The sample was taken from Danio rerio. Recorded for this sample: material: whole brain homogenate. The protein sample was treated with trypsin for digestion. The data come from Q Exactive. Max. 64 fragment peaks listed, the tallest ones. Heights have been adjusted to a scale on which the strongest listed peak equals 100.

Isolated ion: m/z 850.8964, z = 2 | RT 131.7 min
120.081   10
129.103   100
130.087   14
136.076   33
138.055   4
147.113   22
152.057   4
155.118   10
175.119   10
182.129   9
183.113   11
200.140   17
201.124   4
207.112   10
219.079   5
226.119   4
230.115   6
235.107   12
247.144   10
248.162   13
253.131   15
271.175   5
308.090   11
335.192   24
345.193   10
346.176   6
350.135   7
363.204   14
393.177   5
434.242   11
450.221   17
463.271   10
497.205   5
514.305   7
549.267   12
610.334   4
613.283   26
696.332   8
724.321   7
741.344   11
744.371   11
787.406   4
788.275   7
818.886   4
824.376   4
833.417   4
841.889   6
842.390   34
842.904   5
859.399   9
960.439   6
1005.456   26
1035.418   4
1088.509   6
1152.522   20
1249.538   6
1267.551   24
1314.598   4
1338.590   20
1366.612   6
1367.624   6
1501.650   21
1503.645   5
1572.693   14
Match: KAYADFYTQYDSTK [99%]
Molecular formula: C78H109N17O26
Precursor error: +3.1 ppm
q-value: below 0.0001
Organism: Danio rerio
Precursor neutral mass: 1699.778 Da
Marked peaks:
120.081   10 [imm(F)]
129.103   100 [y1-H2O]
130.087   14 [y1-NH3]
136.076   33 [imm(Y)]
138.055   4 [none]
147.113   22 [y1]
152.057   4 [none]
155.118   10 [none]
175.119   10 [none]
182.129   9 [b2-H2O]
183.113   11 [b2-NH3]
200.140   17 [b2]
201.124   4 [none]
207.112   10 [int(AY-CO)]
219.079   5 [none]
226.119   4 [none]
230.115   6 [int(TQ)]
235.107   12 [int(AY)]
247.144   10 [none]
248.162   13 [y2]
253.131   15 [none]
271.175   5 [none]
308.090   11 [none]
335.192   24 [y3]
345.193   10 [b3-H2O]
346.176   6 [b3-NH3]
350.135   7 [int(YAD)]
363.204   14 [b3]
393.177   5 [int(YTQ)]
434.242   11 [b4]
450.221   17 [y4]
463.271   10 [none]
497.205   5 [int(YADF)]
514.305   7 [none]
549.267   12 [b5]
610.334   4 [none]
613.283   26 [y5]
696.332   8 [b6]
724.321   7 [y6-NH3]
741.344   11 [y6]
744.371   11 [none]
787.406   4 [none]
788.275   7 [none]
818.886   4 [none]
824.376   4 [y7-H2O]
833.417   4 [none]
841.889   6 [precursor-H2O²⁺]
842.390   34 [y7]
842.904   5 [none]
859.399   9 [b7]
960.439   6 [b8]
1005.456   26 [y8]
1035.418   4 [none]
1088.509   6 [b9]
1152.522   20 [y9]
1249.538   6 [y10-H2O]
1267.551   24 [y10]
1314.598   4 [none]
1338.590   20 [y11]
1366.612   6 [b11]
1367.624   6 [b11 iso1]
1501.650   21 [y12]
1503.645   5 [none]
1572.693   14 [y13]